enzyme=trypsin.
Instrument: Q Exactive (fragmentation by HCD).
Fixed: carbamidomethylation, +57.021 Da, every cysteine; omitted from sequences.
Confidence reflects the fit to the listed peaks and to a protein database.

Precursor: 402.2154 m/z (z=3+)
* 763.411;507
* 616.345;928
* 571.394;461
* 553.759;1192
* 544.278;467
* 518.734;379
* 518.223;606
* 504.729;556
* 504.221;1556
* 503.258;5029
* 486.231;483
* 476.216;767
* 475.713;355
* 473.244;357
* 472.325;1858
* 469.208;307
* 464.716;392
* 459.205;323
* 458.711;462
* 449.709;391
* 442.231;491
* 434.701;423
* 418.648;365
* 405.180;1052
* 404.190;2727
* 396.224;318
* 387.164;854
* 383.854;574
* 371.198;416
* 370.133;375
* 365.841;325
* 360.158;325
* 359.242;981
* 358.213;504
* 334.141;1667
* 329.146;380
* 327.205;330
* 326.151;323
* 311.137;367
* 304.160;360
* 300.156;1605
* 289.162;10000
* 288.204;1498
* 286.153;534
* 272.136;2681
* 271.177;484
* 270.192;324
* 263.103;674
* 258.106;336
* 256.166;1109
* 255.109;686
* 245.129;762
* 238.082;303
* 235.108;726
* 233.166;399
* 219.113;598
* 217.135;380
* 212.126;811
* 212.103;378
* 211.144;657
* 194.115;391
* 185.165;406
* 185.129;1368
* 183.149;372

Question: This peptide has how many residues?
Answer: It contains 11 residues.

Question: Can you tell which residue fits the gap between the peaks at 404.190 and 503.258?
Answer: For a gap of 99.068, the match is valine (V), with residue mass 99.068.

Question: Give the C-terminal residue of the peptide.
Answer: The residue is arginine (R).

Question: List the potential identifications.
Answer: AALADFIVDNR
Assignment confidence: firm

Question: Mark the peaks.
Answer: internal AL 185.13 | internal DF-CO 235.11 | b3 256.17 | internal DF 263.10 | y2-NH3 272.14 | y2 289.16 | internal LAD 300.16 | b4 327.21 | internal VDN 329.15 | internal ADF 334.14 | y3-NH3 387.16 | y3 404.19 | b5 442.23 | y4-NH3 486.23 | y4 503.26 | y5 616.35 | y6 763.41

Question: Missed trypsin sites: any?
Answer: Missed cleavages: none.

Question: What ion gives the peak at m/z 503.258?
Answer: The peak at m/z 503.258 is y4: the last 4 residues (VDNR), charge 1+.

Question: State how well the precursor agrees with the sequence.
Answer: The expected m/z is 402.2155, making the error -0.3 ppm.